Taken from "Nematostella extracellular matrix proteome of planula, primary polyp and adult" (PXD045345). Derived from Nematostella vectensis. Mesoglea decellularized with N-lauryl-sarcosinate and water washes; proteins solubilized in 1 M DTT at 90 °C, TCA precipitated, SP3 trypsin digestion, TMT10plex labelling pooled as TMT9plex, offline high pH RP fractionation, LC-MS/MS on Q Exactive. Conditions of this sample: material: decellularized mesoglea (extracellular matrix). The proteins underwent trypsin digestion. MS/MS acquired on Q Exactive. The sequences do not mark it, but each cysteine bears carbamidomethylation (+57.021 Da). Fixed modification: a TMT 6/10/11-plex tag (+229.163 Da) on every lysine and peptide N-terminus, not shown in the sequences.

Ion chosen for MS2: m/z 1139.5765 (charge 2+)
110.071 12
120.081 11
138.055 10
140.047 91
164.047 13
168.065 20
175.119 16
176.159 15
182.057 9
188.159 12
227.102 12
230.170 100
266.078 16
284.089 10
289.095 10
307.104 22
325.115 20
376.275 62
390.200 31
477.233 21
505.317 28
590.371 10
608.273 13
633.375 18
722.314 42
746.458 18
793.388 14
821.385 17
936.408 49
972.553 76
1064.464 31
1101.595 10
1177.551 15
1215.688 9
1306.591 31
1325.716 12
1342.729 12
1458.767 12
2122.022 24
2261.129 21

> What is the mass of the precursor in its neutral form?
2277.138 Da. Working: subtract the proton mass 1.00728 from the m/z, then multiply by 2.

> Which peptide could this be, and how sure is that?
CSMNVDQLEPELQEK (0.99)

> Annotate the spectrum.
ion	m/z
int EP	227.102
whole tag	230.170
y1	376.275
b1	390.200
b2	477.233
y2	505.317
b3	608.273
y3	633.375
b4	722.314
y4	746.458
a5	793.388
b5	821.385
b6	936.408
y6	972.553
b7	1064.464
y7	1101.595
b8	1177.551
b9	1306.591
y9-NH3	1325.716
y9	1342.729